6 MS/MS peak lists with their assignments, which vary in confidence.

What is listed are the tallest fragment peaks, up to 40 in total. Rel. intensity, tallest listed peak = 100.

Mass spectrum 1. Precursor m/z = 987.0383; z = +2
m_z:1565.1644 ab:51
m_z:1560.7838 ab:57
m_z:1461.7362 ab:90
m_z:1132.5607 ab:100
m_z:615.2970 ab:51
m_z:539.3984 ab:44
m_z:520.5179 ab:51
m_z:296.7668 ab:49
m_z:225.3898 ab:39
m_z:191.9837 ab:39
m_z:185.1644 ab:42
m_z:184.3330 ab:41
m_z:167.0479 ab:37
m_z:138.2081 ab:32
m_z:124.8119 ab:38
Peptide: VISLVDTLSDDALLEIEK, weak, 60%
Neutral mass: 1972.062 Da
Annotated peaks:
y10 1132.5607
y13 1461.7362
y14 1560.7838
a2 185.1644

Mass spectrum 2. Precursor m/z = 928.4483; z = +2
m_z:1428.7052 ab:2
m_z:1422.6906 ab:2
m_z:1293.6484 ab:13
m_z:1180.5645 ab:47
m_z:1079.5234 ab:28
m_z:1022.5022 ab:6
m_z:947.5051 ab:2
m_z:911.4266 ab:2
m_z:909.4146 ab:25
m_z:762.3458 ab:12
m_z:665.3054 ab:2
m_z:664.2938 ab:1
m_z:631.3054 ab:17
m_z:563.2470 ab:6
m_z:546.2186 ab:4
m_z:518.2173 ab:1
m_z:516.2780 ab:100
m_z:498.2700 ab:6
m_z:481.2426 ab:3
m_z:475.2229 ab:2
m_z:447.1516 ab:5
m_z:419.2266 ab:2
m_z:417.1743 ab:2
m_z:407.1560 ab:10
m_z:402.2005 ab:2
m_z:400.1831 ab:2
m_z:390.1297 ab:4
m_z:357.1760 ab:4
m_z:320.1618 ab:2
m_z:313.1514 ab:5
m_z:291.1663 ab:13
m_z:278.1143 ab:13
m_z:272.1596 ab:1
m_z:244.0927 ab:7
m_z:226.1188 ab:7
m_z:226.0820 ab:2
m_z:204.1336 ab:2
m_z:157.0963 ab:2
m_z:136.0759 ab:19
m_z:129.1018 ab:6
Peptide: GVYNEITGLFMDPQSGK, very strong, 99%
Share of listed intensity explained: 94%; Neutral mass: 1854.882 Da
Annotated peaks:
y5 516.2780
y11 1180.5645
y10 1079.5234
y8 909.4146
imm Y 136.0759
y6 631.3054
YN internal 278.1143
y12 1293.6484
y3 291.1663
y7 762.3458
YNE internal 407.1560
PQ internal 226.1188
NE internal 244.0927
b5 563.2470
y5-H2O 498.2700
y9 1022.5022
a2 129.1018
PQS internal 313.1514
NEI internal 357.1760
b5-NH3 546.2186
y4 419.2266
y13 1422.6906
y4-NH3 402.2005
b3 320.1618
NE-H2O internal 226.0820
b2 157.0963
b4-NH3 417.1743
y2 204.1336
ITG internal 272.1596

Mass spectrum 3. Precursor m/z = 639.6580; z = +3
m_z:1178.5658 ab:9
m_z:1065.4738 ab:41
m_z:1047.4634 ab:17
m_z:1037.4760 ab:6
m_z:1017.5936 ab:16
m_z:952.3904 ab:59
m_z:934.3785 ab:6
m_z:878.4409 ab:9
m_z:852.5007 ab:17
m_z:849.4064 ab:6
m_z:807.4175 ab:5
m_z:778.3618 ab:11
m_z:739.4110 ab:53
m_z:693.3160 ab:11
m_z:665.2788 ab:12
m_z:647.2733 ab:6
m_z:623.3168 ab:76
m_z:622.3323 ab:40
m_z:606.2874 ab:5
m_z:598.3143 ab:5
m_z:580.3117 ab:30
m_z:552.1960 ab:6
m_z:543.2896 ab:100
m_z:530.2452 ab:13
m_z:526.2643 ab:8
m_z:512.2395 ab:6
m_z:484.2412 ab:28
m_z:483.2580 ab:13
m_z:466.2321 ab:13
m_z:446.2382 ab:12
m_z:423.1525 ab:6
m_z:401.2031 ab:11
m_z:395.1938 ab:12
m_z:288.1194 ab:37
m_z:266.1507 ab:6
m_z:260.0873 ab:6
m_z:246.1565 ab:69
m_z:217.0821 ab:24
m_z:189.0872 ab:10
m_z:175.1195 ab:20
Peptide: SEAIEYSGDLLVPPAEAR, very strong, 99%
Share of listed intensity explained: 82%; Neutral mass: 1915.952 Da
Annotated peaks:
y5 543.2896
y6-NH3 623.3168
y2 246.1565
b9 952.3904
y7 739.4110
b10 1065.4738
y6-H2O 622.3323
b3 288.1194
b2 217.0821
y1 175.1195
y8 852.5007
b10-H2O 1047.4634
PPAEA internal 466.2321
b5 530.2452
PPAE internal 395.1938
y4 446.2382
b4 401.2031
b6 693.3160
a2 189.0872
b11 1178.5658
y5-NH3 526.2643
YSGD internal 423.1525
b9-H2O 934.3785
SGD internal 260.0873
PPA internal 266.1507
a10 1037.4760
b5-H2O 512.2395

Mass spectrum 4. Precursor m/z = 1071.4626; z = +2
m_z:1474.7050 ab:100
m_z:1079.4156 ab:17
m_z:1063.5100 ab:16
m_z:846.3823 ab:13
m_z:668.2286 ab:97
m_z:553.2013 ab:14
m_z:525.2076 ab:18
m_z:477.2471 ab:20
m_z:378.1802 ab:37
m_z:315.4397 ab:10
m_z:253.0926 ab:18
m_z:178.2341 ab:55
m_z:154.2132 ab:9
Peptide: DDANHDPQWSEEQIVC[Carbamidomethyl]AK, strong, 90%
Share of listed intensity explained: 79%; Neutral mass: 2140.911 Da
Annotated peaks:
y12 1474.7050
b6 668.2286
y3 378.1802
y4 477.2471
HD internal 253.0926
a5 525.2076
b9 1079.4156
y9 1063.5100
b5 553.2013

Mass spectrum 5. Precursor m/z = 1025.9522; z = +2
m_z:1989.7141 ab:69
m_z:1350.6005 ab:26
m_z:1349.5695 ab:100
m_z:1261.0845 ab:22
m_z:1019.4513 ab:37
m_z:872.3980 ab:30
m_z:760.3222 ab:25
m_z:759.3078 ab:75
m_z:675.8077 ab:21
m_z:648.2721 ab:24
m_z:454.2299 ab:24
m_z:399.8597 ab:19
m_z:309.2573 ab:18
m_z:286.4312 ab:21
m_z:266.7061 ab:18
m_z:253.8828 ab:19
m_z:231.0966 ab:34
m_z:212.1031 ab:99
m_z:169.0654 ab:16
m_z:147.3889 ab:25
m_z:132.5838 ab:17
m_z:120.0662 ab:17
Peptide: TYNDHQLFSENPNIEET, strong, 90%
Share of listed intensity explained: 42%; Neutral mass: 2049.890 Da
Annotated peaks:
b11 1349.5695
b6 759.3078
b8 1019.4513
y2-H2O 231.0966
b7 872.3980
PNIE internal 454.2299
y1 120.0662

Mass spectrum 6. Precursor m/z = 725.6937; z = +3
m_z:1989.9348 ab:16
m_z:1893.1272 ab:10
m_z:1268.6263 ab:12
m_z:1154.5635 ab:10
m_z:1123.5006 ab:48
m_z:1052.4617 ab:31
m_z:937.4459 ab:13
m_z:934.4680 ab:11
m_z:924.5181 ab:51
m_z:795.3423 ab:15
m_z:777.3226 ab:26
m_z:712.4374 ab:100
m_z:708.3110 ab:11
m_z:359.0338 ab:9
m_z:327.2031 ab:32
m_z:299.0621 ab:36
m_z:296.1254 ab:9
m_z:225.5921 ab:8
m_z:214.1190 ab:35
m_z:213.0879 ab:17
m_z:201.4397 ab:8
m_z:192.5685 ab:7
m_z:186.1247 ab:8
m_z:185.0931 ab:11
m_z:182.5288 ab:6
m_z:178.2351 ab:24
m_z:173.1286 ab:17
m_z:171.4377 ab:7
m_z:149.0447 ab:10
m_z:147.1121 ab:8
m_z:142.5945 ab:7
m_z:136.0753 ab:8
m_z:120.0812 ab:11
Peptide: AHQQENSLLDDPDPLQNLK, strong, 90%
Share of listed intensity explained: 35%; Neutral mass: 2174.059 Da
Annotated peaks:
y6 712.4374
y8 924.5181
b7-H2O 777.3226
b7 795.3423
b6 708.3110
y10 1154.5635
y1 147.1121

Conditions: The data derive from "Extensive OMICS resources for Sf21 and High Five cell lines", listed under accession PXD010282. The study's record names Spodoptera frugiperda and Trichoplusia ni. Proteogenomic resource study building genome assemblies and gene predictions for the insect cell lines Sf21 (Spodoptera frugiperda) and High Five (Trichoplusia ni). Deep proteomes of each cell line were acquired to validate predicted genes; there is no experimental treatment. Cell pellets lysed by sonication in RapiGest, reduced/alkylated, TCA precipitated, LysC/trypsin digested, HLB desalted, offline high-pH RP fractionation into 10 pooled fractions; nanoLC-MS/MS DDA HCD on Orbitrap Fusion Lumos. The protease here was trypsin. Where isotope peaks gave a fragment's charge, it was converted to its singly charged m/z.